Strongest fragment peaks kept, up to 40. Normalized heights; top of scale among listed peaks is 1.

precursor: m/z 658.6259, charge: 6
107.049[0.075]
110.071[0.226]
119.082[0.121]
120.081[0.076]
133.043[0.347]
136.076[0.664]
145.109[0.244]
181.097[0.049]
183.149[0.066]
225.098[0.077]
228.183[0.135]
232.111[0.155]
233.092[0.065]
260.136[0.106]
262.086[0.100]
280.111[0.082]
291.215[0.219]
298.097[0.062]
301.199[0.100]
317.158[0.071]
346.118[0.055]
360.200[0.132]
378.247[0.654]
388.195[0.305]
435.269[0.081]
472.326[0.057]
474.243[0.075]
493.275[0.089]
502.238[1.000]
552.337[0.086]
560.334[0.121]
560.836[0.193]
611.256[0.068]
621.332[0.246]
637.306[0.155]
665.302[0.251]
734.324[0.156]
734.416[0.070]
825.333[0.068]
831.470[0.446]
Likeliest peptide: [+144.1021]-DGANYC[+57.0215]VTC[+57.0215]FDSHC[+57.0215]ANIC[+57.0215]QEC[+57.0215]HK[+144.1021]PIGADSK[+144.1021] (fairly confident)
PTMs: an iTRAQ 4-plex tag on the N-terminus, carbamidomethylation on C6, carbamidomethylation on C9, carbamidomethylation on C14, carbamidomethylation on C18, carbamidomethylation on C21, an iTRAQ 4-plex tag on K23 and an iTRAQ 4-plex tag on K30; Precursor mass error: -5.3 ppm; Bond coverage: 13 of 29; Observed mass: 3945.712 Da; Stretches of unproven order: V7-H22, G26-A27
Annotation: 110.071 Imm-H | 120.081 Imm-F | 133.043 Imm-C(cam) | 136.076 Imm-Y | 145.109 intact tag | 225.098 internal-SH | 260.136 b1 | 262.086 internal-TC[+57.0215] | 291.215 y1 | 298.097 internal-HC[+57.0215] | 317.158 b2 | 346.118 internal-C[+57.0215]AN | 360.200 a3 | 378.247 y2 | 388.195 b3 | 474.243 a4 | 493.275 y3 | 502.238 b4 | 552.337 y8++ | 621.332 y5 | 637.306 a5 | 665.302 b5 | 734.416 y6 | 825.333 b6 | 831.470 y7

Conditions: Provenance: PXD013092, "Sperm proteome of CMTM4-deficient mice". The sample analysed here came from Mus musculus. Sample details: material: sperm; itraq mix: Cmtm4 knockout and wild type. enzyme=trypsin. Run on Q Exactive.